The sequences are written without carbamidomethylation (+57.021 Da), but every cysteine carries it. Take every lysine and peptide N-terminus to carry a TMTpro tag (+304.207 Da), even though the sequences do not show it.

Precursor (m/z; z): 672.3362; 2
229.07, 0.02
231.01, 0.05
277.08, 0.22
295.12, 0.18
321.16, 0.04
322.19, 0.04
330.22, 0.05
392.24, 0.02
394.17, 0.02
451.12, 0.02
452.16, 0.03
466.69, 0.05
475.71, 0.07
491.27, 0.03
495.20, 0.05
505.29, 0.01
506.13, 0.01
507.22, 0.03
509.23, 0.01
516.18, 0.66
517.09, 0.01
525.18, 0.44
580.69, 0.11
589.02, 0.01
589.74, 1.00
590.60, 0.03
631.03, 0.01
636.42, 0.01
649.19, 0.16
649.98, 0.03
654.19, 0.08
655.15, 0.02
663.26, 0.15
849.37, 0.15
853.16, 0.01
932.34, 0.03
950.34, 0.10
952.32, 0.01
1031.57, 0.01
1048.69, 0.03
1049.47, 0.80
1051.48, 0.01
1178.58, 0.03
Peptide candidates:
1. SVGDGETVEF: 99%
PTMs: only the fixed ones
Chemical formula: C52[13C]7H91N11[15N]2O22
Calculated mass: 1342.6577 Da
Mass error: +0.1 ppm
Share of listed intensity explained: 34%
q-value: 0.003
Residues whose order the peaks leave open: G3-E6
What each peak is:
* 295.12 = y2
* 394.17 = y3
* 495.20 = y4
* 392.24 = b1
* 491.27 = b2
* 849.37 = b6
* 950.34 = b7
* 1049.47 = b8
* 1178.58 = b9
* 277.08 = y2-18
* 932.34 = b7-18

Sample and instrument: The sample was obtained from Homo sapiens. Digestion: trypsin. Fragmentation was carried out by CID, with Orbitrap Fusion Lumos as the instrument. Expect fragment mass errors of up to 0.5 m/z.